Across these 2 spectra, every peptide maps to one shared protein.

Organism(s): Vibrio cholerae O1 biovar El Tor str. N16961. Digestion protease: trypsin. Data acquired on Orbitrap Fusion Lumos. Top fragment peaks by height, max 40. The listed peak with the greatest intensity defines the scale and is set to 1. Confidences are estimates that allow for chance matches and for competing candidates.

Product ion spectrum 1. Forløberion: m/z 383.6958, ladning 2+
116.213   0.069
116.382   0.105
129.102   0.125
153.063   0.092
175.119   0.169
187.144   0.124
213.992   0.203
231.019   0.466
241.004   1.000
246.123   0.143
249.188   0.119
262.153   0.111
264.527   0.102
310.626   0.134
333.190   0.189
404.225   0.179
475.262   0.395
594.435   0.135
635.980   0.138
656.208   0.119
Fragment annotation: y1 = 175.119; y2 = 262.153; y3 = 333.190; y4 = 404.225; y5 = 475.262
Proposed peptides: {"QYAAASR": "99%"}

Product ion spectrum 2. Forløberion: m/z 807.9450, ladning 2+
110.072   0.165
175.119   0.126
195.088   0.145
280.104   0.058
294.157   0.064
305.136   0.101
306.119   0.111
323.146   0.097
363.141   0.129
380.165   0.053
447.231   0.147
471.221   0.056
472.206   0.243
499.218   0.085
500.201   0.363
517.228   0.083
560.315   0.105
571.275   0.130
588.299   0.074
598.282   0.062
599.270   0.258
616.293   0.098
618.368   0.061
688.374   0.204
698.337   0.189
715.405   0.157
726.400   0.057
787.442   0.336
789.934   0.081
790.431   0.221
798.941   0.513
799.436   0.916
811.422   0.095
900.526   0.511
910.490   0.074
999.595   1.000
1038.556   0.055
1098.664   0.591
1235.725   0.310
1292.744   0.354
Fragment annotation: y1 = 175.119; y4 = 447.231; y5 = 560.315; y6 = 688.374; y7 = 787.442; y8 = 900.526; y9 = 999.595; y10 = 1098.664; y11 = 1235.725; y11++ = 618.368; y12 = 1292.744; y13++ = 715.405; b3 = 323.146; b4 = 380.165; b5 = 517.228; b6 = 616.293; b3-H2O = 305.136; b3-NH3 = 306.119; b4-NH3 = 363.141; b5-H2O = 499.218; b5-NH3 = 500.201; b6-H2O = 598.282; b6-NH3 = 599.270; b7-NH3 = 698.337; b8-NH3 = 811.422; b9-NH3 = 910.490; b10-NH3 = 1038.556; a6 = 588.299; prec-H2O++ = 798.941; prec-NH3++ = 799.436; internal GH = 195.088; internal GHV = 294.157; immonium H = 110.072
Proposed peptides: {"QGHGHVVIVQIGSQR": "99%"}

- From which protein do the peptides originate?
  Chemotaxis protein CheA (VC_2063, Q9KQD7).

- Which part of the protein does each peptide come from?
  QGHGHVVIVQIGSQR (712-726), QYAAASR (778-784).

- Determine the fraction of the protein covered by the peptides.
  Coverage: 22 of 785 residues, 3%.